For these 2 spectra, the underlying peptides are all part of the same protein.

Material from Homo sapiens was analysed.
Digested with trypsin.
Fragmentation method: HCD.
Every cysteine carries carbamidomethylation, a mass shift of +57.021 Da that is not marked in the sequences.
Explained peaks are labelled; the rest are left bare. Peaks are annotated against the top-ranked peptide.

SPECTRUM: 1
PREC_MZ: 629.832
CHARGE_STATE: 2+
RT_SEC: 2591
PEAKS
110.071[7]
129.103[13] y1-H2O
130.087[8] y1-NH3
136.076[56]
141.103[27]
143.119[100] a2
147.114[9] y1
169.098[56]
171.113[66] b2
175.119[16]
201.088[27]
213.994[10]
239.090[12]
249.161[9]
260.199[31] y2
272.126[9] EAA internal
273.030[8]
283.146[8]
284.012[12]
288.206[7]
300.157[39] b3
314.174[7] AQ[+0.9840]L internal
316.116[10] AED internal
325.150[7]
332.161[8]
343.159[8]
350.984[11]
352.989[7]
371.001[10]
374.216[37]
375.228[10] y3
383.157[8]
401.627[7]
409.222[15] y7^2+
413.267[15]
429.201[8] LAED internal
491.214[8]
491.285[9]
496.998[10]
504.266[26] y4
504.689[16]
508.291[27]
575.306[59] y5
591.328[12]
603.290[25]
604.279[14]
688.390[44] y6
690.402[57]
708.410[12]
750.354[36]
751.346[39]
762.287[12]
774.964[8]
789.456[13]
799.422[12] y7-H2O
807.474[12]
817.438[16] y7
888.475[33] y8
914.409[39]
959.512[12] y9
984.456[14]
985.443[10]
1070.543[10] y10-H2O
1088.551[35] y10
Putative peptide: AVEAAQ[+0.9840]LAEDLK (confident, 99%)

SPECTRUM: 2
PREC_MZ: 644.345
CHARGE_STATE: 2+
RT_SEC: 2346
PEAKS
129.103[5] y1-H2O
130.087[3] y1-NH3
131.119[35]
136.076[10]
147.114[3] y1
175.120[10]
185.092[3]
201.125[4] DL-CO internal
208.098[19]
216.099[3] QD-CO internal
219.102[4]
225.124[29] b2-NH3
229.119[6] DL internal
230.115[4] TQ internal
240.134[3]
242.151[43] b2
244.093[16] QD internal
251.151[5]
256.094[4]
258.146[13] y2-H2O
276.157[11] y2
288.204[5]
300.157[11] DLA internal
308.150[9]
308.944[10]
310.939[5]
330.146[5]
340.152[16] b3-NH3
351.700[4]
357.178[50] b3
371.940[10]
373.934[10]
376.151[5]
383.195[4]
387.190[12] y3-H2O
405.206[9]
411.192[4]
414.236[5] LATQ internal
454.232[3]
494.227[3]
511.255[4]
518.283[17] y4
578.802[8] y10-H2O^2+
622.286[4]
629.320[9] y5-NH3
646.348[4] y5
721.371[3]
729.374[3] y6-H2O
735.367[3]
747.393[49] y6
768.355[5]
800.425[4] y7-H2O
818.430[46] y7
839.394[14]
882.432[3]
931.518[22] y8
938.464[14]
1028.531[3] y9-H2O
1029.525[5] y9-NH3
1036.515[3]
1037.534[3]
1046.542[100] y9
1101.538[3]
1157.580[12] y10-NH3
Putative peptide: LQDLATQLQ[+0.9840]EK (confident, 99%)

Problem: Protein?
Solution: E3 ubiquitin-protein ligase BRE1B (RNF40, O75150).

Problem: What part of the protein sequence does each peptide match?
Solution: LQDLATQLQEK (240-250), AVEAAQLAEDLK (863-874).

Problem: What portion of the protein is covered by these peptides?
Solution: Coverage by residue: 23 of 1001 (2%).